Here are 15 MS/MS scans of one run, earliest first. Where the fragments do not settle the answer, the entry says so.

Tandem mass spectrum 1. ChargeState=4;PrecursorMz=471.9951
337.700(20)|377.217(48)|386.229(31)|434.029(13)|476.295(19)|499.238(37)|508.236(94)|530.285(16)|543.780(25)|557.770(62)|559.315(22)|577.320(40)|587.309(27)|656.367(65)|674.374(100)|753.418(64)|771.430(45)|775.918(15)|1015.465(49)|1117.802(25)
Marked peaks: y_6 674.374, b_9²⁺ 508.236, y_6-H2O 656.367, y_7-H2O 753.418, b_10²⁺ 557.770, b_9 1015.465, y_7 771.430, y_5 577.320, b_9-H2O²⁺ 499.238, y_10²⁺ 543.780, y_5-H2O 559.315
Proposed peptide: MHSKFPASEVPPTETVK (confidence 90%)

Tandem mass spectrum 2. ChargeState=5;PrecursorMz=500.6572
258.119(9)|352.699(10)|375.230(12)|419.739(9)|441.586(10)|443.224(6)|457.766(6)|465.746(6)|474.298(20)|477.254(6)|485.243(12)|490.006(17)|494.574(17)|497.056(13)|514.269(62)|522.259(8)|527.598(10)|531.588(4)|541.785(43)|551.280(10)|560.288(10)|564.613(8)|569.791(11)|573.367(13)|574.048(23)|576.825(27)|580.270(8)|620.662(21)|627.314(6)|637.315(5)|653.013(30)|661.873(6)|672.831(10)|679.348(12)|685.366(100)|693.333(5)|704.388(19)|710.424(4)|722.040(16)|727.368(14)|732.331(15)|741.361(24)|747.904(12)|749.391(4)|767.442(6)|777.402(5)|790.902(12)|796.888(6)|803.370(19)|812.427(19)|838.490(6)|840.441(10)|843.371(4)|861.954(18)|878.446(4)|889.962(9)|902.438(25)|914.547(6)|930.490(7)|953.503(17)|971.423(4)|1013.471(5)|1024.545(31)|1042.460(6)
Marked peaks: y_20³⁺ 685.366, y_10 1024.545, y_19³⁺ 653.013, y_11²⁺ 576.825, y_18³⁺ 620.662, y_4 474.298, y_16²⁺ 812.427, y_17²⁺ 861.954, y_9 953.503, y_5 573.367, p-H2O⁵⁺ 497.056, y_3 375.230, y_15²⁺ 747.904, y_13³⁺ 441.586, int PPHVE 560.288, y_8²⁺ 419.739, y_18²⁺ 930.490, y_9²⁺ 477.254, y_7 767.442, y_13²⁺ 661.873, y_8 838.490, b_20²⁺ 1013.471, y_6 710.424
Proposed peptide: STEQPPHVEGDAVKADAGHVVVEK (confidence 99%)

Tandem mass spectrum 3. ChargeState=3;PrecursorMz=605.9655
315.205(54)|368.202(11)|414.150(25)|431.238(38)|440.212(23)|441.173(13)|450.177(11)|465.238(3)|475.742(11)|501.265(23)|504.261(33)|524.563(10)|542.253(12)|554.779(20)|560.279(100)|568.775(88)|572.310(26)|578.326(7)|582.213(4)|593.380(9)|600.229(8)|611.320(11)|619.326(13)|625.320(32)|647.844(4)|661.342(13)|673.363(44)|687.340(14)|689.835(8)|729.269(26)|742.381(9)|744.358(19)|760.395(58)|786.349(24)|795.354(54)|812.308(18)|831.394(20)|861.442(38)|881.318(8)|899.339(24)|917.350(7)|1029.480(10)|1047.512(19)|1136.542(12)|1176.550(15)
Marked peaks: y_5 560.279, y_7 760.395, y_16²⁺ 795.354, y_6 673.363, y_8 861.442, y_4 431.238, y_16-H2O²⁺ 786.349, y_10 1047.512, y_11 1176.550, y_7-H2O 742.381
Proposed peptide: ILPGGSDEGETSIEQAGR (confidence 90%)

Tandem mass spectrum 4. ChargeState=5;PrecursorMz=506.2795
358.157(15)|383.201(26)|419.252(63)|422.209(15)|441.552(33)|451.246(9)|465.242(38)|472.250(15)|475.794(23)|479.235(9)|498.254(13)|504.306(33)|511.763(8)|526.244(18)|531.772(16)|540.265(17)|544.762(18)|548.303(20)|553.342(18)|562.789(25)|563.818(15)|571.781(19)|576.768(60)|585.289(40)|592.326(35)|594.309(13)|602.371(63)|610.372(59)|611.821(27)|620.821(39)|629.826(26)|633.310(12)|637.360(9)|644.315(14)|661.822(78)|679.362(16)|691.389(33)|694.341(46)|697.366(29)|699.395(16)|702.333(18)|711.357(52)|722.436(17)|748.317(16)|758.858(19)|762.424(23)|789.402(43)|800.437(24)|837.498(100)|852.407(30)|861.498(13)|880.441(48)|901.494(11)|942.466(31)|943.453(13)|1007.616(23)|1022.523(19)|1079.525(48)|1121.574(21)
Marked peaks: y_9 837.498, b_12²⁺ 661.822, y_9²⁺ 419.252, b_10²⁺ 576.768, y_6 610.372, b_13²⁺ 711.357, b_15²⁺ 789.402, y_11²⁺ 504.306, b_12³⁺ 441.552, y_10²⁺ 475.794, y_5 553.342, b_11²⁺ 633.310
Proposed peptide: YHGLDKPGM[Oxidation]HIGVVGLGGLGHVAVK (confidence 90%)

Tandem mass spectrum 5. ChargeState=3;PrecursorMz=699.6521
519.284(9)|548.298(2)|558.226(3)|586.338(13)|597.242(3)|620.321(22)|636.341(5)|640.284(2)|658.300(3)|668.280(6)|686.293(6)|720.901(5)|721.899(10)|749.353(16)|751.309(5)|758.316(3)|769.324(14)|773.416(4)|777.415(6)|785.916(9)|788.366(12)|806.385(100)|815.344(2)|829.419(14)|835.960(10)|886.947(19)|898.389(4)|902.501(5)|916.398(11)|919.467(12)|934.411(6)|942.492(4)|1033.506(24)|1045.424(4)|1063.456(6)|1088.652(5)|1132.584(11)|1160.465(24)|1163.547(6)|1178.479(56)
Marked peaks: y_7 806.385, b_11 1178.479, b_11-H2O 1160.465, y_5 620.321, y_6 749.353, b_8-H2O 769.324, y_8 919.467, y_7-H2O 788.366, b_9-H2O 916.398, b_9 934.411, b_10 1063.456, b_7 686.293, b_7-H2O 668.280, y_10 1163.547, b_10-H2O 1045.424, b_6-H2O 597.242, b_5 558.226, a_7 658.300
Proposed peptide: EFSGHGATFEDIGETC[Carbamidomethyl]IAR (confidence 90%)

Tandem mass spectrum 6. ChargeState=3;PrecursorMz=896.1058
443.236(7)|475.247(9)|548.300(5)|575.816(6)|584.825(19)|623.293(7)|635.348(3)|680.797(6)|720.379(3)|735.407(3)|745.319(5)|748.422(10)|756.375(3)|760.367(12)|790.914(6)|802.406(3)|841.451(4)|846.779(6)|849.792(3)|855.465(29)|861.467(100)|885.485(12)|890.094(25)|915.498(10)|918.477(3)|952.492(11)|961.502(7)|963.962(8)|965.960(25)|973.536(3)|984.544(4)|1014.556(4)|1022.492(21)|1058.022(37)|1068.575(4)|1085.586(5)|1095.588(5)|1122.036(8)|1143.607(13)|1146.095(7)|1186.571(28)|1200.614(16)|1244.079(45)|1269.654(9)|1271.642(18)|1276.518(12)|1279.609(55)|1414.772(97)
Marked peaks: y_23²⁺ 1279.609, y_22²⁺ 1244.079, y_19²⁺ 1058.022, y_21²⁺ 1186.571, p-H2O³⁺ 890.094, y_17²⁺ 965.960, y_18²⁺ 1022.492, y_7 760.367, y_20²⁺ 1122.036, b_17²⁺ 963.962, y_11²⁺ 623.293, y_12²⁺ 680.797, b_14-NH3²⁺ 790.914, y_13²⁺ 745.319, b_7 756.375
Proposed peptide: KADEQALSQLLEDRDVDAVDENGR (confidence 90%)

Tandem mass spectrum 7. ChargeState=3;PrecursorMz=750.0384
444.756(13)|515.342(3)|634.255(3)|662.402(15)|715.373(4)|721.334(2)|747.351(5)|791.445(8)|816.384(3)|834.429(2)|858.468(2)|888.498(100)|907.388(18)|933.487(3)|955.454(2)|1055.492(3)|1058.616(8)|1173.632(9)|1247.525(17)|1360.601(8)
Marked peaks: y_8 888.498, b_8 907.388, b_12 1247.525, y_6 662.402, y_8²⁺ 444.756, y_11 1173.632, b_13 1360.601, y_7 791.445, b_7 747.351
Proposed peptide: SSVKTEDC[Carbamidomethyl]PADGLPEFALVGR (confidence 90%)

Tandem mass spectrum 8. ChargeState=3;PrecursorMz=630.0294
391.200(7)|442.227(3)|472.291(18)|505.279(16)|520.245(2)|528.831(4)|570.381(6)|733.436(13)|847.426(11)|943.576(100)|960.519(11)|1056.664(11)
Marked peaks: y_8 943.576, y_8²⁺ 472.291, y_6 733.436, y_9 1056.664, int LNY 391.200, y_5 570.381, y_9²⁺ 528.831, b_4 442.227, int ELNY 520.245
Proposed peptide: AIQELNYIPLYGKPIR (confidence 90%)

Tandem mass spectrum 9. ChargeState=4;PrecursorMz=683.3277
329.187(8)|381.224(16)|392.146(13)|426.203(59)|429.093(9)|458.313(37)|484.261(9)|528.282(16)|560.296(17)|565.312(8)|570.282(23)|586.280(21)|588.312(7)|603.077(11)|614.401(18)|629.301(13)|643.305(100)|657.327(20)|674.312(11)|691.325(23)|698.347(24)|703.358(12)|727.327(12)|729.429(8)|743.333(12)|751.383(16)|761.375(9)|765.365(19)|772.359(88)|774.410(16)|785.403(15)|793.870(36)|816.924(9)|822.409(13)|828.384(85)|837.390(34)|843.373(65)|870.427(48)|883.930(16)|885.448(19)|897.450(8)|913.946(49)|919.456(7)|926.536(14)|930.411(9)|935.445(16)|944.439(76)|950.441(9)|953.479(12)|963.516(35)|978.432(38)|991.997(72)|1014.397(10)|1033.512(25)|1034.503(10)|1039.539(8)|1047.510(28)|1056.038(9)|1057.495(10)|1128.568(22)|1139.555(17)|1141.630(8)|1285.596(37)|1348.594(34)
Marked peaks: b_12²⁺ 643.305, y_6 772.359, b_16-H2O²⁺ 828.384, y_8 944.439, b_12 1285.596, b_15²⁺ 793.870, b_16²⁺ 837.390, b_11²⁺ 586.280, y_5 657.327, b_14²⁺ 765.365, y_4 528.282, b_18-H2O²⁺ 935.445, int DEF 392.146, b_10 1034.503
Proposed peptide: GLHPISDANEHNPFGSLTADEFYAK (confidence 90%)

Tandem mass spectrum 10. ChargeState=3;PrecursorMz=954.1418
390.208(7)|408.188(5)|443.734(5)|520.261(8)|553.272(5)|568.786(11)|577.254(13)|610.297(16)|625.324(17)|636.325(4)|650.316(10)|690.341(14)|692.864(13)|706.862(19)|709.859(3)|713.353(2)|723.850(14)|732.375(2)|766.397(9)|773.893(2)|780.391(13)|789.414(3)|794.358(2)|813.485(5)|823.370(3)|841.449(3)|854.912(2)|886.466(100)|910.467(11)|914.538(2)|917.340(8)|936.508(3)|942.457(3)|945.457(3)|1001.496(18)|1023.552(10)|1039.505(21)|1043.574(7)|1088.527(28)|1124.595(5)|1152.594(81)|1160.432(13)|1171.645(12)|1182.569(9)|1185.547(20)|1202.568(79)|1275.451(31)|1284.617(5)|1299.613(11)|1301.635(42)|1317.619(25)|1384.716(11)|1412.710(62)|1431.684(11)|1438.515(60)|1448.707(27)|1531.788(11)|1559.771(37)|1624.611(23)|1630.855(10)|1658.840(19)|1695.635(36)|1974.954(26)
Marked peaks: y_8 886.466, b_10 1152.594, y_11 1202.568, b_12 1412.710, y_12 1301.635, b_13 1559.771, y_10 1088.527, y_13 1448.707, b_17 1974.954, y_11-NH3 1185.547, b_12²⁺ 706.862, b_14 1658.840, y_9 1001.496, b_11²⁺ 625.324, y_6 690.341, b_13²⁺ 780.391, y_5 577.254, b_8 910.467, a_12 1384.716, a_13 1531.788, y_13-NH3 1431.684, a_14 1630.855, b_9 1023.552, y_8²⁺ 443.734, a_10 1124.595, y_12-NH3 1284.617, y_7 789.414, y_15²⁺ 854.912
Proposed peptide: IPEEVRGEIEPYFVNSDPVLAEDSR (confidence 99%)

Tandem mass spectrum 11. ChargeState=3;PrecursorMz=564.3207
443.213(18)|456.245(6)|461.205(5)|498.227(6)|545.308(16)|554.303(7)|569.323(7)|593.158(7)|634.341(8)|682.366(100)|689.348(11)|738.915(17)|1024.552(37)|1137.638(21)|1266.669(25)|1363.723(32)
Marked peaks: y_11²⁺ 682.366, y_8 1024.552, y_11 1363.723, y_10 1266.669, y_9 1137.638, y_12²⁺ 738.915, b_11-NH3²⁺ 634.341, y_9²⁺ 569.323
Proposed peptide: ITIPEITSDKWFLK (confidence 90%)

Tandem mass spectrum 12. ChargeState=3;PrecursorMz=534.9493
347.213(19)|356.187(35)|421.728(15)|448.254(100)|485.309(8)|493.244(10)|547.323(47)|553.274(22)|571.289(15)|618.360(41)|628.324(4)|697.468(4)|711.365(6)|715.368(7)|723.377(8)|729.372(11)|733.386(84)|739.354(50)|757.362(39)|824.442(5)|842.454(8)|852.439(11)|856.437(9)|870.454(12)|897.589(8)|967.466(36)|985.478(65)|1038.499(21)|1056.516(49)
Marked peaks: y_4 448.254, y_7 733.386, b_8 985.478, b_6-H2O 739.354, b_9 1056.516, y_5 547.323, y_6 618.360, b_6 757.362, b_8-H2O 967.466, b_5-H2O 553.274, b_9-H2O 1038.499, b_5 571.289, b_7 870.454, a_6 729.372, b_7-H2O 852.439, b_8²⁺ 493.244, a_7 842.454
Proposed peptide: EGLRDWLDAVTTAR (confidence 90%)

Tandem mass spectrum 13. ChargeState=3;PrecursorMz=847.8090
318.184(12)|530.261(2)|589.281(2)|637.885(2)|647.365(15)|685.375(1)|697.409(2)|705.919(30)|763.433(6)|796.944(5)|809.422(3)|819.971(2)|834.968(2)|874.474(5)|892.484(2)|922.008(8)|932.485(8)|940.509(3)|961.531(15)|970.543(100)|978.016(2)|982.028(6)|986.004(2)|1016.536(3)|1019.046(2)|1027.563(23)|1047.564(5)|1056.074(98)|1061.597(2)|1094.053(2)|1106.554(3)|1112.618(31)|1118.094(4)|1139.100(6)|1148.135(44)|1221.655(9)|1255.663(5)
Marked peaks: y_18²⁺ 970.543, y_20²⁺ 1056.074, y_22²⁺ 1148.135, y_21²⁺ 1112.618, y_13²⁺ 705.919, y_19²⁺ 1027.563, y_18-H2O²⁺ 961.531, b_3 318.184, y_23²⁺ 1221.655, y_17²⁺ 922.008, y_14²⁺ 763.433, y_20-NH3²⁺ 1047.564, y_19-NH3²⁺ 1019.046, y_15²⁺ 819.971, y_13-NH3²⁺ 697.409, int PFGLD 530.261
Proposed peptide: VFAIGNPFGLDHTLTTGVISGLRR (confidence 90%)

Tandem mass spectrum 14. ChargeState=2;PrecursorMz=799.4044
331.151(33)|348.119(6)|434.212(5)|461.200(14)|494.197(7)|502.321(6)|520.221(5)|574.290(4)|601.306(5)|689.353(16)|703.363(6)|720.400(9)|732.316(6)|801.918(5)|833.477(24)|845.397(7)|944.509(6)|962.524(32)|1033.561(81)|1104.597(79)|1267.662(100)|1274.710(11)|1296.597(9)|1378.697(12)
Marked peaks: y_9 1033.561, y_10 1104.597, b_4 494.197, y_3 434.212, b_11-NH3²⁺ 574.290
Proposed peptide: MTNFASKNKAAQMR (confidence 60%)

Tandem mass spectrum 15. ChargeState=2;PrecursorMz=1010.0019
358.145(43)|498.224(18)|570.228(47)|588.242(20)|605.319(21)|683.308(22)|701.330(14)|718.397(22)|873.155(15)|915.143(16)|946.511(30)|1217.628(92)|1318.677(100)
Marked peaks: y_12 1318.677, y_11 1217.628, b_5-H2O 570.228, b_3 358.145, y_8 946.511, b_6-H2O 683.308, y_6 718.397, y_5 605.319, b_5 588.242, b_6 701.330
Proposed peptide: [Gln->pyro-Glu]-QVM[Oxidation]ETLTGDVVELTEDIK (confidence 90%)

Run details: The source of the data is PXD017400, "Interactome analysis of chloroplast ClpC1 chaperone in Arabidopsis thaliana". The material is from Arabidopsis thaliana. In vivo substrate trapping of the chloroplast chaperone CLPC1 in Arabidopsis thaliana. Rosette leaf extracts from plants expressing STREPII-tagged CLPC1 wild type or a Walker B trap mutant were affinity purified and analysed by gel-slice LC-MS/MS to find enriched interactors. Strep-Tactin XT affinity purification, SDS-PAGE, 6 gel slices per lane, in-gel trypsin digestion, nanoLC C18 100 min gradient, Q Exactive data-dependent MS/MS. Conditions of this sample: material: rosette leaf, StrepTactin affinity eluate. Proteins were proteolysed with trypsin. Note that the instrument was Q Exactive.